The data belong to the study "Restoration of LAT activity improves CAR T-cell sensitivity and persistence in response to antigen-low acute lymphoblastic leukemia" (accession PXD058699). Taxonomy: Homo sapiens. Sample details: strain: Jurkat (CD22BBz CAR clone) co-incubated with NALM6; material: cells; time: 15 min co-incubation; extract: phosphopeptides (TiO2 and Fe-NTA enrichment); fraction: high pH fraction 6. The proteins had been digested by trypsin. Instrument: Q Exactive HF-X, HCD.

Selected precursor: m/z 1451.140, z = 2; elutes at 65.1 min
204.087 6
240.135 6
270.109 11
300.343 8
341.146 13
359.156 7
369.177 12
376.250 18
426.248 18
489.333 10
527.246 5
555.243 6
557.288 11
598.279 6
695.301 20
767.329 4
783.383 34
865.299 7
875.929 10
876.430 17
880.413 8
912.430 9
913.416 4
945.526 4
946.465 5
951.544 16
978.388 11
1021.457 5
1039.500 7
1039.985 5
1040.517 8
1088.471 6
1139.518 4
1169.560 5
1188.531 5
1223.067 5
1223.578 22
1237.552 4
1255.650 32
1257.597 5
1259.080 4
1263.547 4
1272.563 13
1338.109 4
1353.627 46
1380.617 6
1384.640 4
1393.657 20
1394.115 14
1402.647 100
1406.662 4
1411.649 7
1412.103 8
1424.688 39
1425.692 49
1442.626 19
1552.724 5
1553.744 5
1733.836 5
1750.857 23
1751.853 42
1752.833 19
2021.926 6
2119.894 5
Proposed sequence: (+42.01)-SASAPAAEGEGT(+79.97)PTQPASEKEPEMPGPR (confidence 0.90)
Matched intensity: 44%
Neutral mass: 2900.265 Da
Order not fixed by the main ion series: S1-A4, P5-A6, E8-T12, P13-T14, P16-S18, P22-E23, P25-R28
Fragment annotation: y4 at 426.248 | y5 at 557.288 | y7 at 783.383 | y8 at 912.430 | y9 at 1040.517 | y10 at 1169.560 | y13 at 1424.688 | y14 at 1552.724 | y16 at 1750.857 | y16^2 at 875.929 | b4 at 359.156 | b6 at 527.246 | b7 at 598.279 | y13-H2O at 1406.662 | y16-NH3 at 1733.836 | y24-H3PO4^2 at 1223.067 | y24-NH3^2 at 1263.547 | b3-H2O at 270.109 | b4-H2O at 341.146 | precursor-NH3^2 at 1442.626 | APA internal at 240.135 | PAAE internal at 369.177 | PAAEGE internal at 555.243 | y16^2 13C at 876.430 | y13 13C at 1425.692 | y16 13C at 1751.853